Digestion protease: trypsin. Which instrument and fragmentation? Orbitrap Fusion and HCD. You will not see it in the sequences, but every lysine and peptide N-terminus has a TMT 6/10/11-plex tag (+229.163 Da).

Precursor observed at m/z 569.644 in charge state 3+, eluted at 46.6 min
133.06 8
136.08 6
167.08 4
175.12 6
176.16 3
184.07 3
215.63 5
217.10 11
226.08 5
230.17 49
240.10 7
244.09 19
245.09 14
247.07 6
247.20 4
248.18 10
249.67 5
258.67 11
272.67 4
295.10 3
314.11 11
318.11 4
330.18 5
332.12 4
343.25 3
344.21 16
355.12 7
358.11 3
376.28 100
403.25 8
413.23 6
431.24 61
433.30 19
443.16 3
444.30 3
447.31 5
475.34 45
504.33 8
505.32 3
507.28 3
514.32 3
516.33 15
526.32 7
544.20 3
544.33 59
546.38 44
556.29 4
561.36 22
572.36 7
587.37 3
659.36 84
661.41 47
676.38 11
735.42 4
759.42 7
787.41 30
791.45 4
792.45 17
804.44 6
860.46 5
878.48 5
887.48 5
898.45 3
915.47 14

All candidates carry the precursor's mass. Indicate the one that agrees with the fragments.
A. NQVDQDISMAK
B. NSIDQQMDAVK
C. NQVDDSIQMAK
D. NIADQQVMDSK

Choose B, NSIDQQMDAVK. Tally of matched b and y ions: 3 for A, 11 for B, 3 for C and 2 for D.

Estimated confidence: confident, 99%
Fragment annotation: 376.28 y1, 659.36 b4, 431.24 b2, 544.33 b3, 230.17 intact tag, 661.41 y4, 475.34 y2, 546.38 y3, 787.41 b5, 244.09 internal DQ, 792.45 y5, 344.21 b1, 516.33 a3, 915.47 b6, 403.25 a2, 526.32 b3-H2O, 759.42 a5, 413.23 b2-H2O, 247.07 internal MD, 887.48 a6, 318.11 internal MDA, 898.45 b6-NH3